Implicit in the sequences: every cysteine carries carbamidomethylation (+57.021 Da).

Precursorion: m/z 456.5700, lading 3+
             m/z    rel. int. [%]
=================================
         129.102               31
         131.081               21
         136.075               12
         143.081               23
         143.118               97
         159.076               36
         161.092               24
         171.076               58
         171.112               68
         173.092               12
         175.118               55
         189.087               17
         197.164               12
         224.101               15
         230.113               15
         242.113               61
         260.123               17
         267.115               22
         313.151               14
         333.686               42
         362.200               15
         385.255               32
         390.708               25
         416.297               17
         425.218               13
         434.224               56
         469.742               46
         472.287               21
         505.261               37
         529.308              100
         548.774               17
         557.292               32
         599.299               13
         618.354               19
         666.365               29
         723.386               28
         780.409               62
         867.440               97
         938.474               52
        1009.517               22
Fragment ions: 175.118 y1; 385.255 y3; 472.287 y4; 529.308 y5; 666.365 y6; 333.686 y6++; 723.386 y7; 362.200 y7++; 780.409 y8; 390.708 y8++; 867.440 y9; 434.224 y9++; 938.474 y10; 469.742 y10++; 1009.517 y11; 505.261 y11++; 548.774 y12++; 599.299 y13++; 171.112 b2; 425.218 y9-H2O++; 143.118 a2; 131.081 internal SA-CO; 143.081 internal AA; 159.076 internal SA; 161.092 internal TS-CO; 171.076 internal TS-H2O; 173.092 internal AT; 189.087 internal TS; 224.101 internal GSP-H2O; 230.113 internal SAA; 242.113 internal GSP; 260.123 internal ATS
Top candidate: VATSAASGGHGSPLR - firm, 99%
Mods: none | Formula: C56H94N20O20 | Error: -5.2 ppm | Intensity explained: 88% | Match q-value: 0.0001 | Source protein: MAP7 domain-containing protein 2 (Map7d2, A2AG50) | Location: 304-318 | Species: Mus musculus | Observed mass: 1366.688 Da

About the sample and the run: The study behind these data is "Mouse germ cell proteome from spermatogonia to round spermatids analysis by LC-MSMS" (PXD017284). Taxon: Mus musculus. The sample: material: male germ cells; fraction: fraction 3. Peptides were generated by digestion with trypsin. Fragmentation: HCD; instrument: Q Exactive HF.